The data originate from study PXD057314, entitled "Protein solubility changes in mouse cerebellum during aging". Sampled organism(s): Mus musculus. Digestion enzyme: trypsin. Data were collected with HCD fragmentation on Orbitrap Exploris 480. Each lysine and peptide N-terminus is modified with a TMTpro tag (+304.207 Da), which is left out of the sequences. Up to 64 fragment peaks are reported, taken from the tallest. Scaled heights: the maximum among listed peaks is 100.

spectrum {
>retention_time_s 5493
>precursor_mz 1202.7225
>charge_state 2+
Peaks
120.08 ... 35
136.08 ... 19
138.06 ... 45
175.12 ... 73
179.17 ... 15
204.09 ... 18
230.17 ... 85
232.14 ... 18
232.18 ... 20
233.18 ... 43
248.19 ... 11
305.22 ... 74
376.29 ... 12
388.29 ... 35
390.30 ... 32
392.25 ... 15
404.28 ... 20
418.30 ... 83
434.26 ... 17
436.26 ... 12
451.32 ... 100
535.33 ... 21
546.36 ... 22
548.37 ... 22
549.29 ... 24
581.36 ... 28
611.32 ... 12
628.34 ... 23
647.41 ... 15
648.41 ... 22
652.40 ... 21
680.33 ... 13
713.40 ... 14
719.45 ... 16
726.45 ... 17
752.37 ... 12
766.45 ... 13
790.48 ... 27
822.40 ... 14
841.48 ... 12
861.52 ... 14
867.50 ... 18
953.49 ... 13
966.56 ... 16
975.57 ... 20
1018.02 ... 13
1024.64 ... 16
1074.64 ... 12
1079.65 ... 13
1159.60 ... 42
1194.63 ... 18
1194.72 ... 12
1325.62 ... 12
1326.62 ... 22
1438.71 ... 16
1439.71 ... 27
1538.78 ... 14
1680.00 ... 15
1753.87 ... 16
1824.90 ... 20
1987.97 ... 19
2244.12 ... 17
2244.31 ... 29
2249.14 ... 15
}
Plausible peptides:
  LQTLKEELDFQK (99%)
Formula: C91[13C]21H185N19[15N]6O31 | Monoisotopic mass: 2403.4195 Da | Precursor error: +4.6 ppm | Explained intensity: 25% | Organism: Mus musculus | Measured neutral mass: 2403.430 Da | Residues whose order the peaks leave open: L4-L8, F10-Q11
Peak labels: 120.08 = imm F; 305.22 = tag ion; 390.30 = a1; 418.30 = b1; 451.32 = y1; 546.36 = b2; 647.41 = b3; 726.45 = y3; 841.48 = y4